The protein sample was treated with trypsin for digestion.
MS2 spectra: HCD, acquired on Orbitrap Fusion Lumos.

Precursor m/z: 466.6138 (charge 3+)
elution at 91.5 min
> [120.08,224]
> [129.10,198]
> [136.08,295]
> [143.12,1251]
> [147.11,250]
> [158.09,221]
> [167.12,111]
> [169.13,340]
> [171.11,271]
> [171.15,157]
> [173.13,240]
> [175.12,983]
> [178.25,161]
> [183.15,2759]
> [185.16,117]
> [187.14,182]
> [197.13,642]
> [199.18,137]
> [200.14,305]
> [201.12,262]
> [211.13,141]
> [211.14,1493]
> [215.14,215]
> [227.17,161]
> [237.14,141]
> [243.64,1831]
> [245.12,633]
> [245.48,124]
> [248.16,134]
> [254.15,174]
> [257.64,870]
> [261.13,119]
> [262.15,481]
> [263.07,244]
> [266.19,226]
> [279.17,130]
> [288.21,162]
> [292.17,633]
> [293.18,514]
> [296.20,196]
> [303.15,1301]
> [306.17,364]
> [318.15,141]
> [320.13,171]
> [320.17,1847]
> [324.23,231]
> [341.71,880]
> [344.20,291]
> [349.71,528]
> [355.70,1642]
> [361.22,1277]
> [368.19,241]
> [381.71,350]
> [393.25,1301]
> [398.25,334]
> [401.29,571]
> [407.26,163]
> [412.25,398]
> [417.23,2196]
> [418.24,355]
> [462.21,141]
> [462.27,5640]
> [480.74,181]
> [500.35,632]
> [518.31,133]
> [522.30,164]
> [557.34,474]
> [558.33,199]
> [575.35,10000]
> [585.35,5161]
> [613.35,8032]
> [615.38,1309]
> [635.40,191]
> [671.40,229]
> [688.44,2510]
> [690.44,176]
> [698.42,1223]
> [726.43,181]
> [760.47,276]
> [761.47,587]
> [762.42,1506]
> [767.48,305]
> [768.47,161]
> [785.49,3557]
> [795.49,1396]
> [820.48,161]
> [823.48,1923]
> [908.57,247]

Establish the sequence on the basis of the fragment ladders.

The precursor, m/z 466.6138 with charge state 3+, has neutral mass 1396.820 Da.

With water plus a proton (19.018) as the starting point, the y ladder from the C-terminus reads:
y1 175.12: +156.10 = R
y2 262.15: +87.03 = S
y3 361.22: +99.07 = V
y4 462.27: +101.05 = T
y5 575.35: +113.08 = L/I
y6 688.44: +113.09 = L/I
y7 785.49: +97.05 = P
Last y ion to whole peptide (MH+): 612.34 = an open gap

Series: b; read from: N-terminus; start: a proton (1.007):
b2 320.17: +319.16 = possibly R + Y
b3 417.23: +97.06 = P
b5 613.35: +196.12 = possibly P + V
b7 823.48: +210.13 = possibly L/I + P

That gives (319.16 Da)P(196.12 Da)PLLTVSR; these steps do not settle the rest. Mass does not tell L from I, so L stands for either.

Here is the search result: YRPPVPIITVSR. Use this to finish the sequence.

YR weighs 319.164, for the gap of 319.16.
PV weighs 196.121, for the gap of 196.12.
Total: 1396.819 Da calculated, 1396.820 Da from the precursor.

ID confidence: very strong
Peak assignments:
m/z 175.12: y1
m/z 262.15: y2
m/z 361.22: y3
m/z 462.27: y4
m/z 575.35: y5
m/z 688.44: y6
m/z 785.49: y7
m/z 393.25: y7(2+)
m/z 320.17: b2
m/z 417.23: b3
m/z 257.64: b4(2+)
m/z 613.35: b5
m/z 355.70: b6(2+)
m/z 823.48: b7
m/z 412.25: b7(2+)
m/z 158.09: y1-17
m/z 245.12: y2-17
m/z 344.20: y3-17
m/z 557.34: y5-18
m/z 558.33: y5-17
m/z 279.17: y5-18(2+)
m/z 671.40: y6-17
m/z 767.48: y7-18
m/z 768.47: y7-17
m/z 303.15: b2-17
m/z 585.35: a5
m/z 795.49: a7
m/z 169.13: PV-28 internal
m/z 173.13: TV-28 internal
m/z 183.15: PI-28 internal
m/z 187.14: IT-28 internal
m/z 197.13: PV internal
m/z 199.18: II-28 internal
m/z 201.12: TV internal
m/z 211.14: PI internal
m/z 215.14: IT internal
m/z 227.17: II internal
m/z 324.23: PII internal
m/z 407.26: PVPI internal
m/z 136.08: Y immonium
Likely co-fragmented peptide: GIM[Oxidation]DVLIR, charge 2, m/z 466.77; its peaks: b2 171.11, y2 288.21, b3 318.15, y3 401.29, y4 500.35, y5 615.38, y6 762.42